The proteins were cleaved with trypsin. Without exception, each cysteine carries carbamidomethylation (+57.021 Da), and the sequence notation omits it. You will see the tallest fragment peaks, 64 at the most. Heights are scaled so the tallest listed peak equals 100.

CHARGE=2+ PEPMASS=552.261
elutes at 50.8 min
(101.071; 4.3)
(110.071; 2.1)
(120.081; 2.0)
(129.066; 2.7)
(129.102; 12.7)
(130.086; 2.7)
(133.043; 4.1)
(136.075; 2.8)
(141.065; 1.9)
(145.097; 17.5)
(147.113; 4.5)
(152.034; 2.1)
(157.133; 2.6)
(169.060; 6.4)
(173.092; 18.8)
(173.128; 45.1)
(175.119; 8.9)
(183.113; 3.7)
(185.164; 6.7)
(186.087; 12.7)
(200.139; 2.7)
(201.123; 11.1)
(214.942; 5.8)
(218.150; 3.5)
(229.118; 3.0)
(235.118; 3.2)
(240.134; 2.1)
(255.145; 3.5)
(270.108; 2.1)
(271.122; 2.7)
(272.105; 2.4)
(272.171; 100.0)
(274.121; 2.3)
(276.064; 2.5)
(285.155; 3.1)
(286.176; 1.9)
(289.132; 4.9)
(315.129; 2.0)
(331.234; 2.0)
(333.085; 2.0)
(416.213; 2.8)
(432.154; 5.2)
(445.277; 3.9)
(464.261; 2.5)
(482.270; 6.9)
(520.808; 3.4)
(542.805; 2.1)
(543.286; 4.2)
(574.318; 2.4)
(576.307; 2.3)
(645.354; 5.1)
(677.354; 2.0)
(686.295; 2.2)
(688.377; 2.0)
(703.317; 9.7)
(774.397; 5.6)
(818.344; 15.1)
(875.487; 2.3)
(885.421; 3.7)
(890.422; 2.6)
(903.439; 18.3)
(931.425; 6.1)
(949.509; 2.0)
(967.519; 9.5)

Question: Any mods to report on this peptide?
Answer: No, none to report.

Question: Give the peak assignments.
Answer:
| m/z | ion |
|---|---|
| 133.043 | C(cam) immonium |
| 145.097 | a2+ |
| 173.092 | b2+ |
| 175.119 | y1+ |
| 201.123 | int ID-CO |
| 229.118 | int ID |
| 255.145 | y2-NH3+ |
| 272.171 | y2+ |
| 276.064 | int DC |
| 286.176 | b3+ |
| 333.085 | int DCG |
| 432.154 | int DCGV |
| 543.286 | y5+ |
| 686.295 | y6-NH3+ |
| 703.317 | y6+ |
| 818.344 | y7+ |
| 931.425 | y8+ |

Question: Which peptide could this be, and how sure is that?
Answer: TAIDCGVDPR
Match confidence: high, 99%
Other possibilities: none

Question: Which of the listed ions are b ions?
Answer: b2 and b3.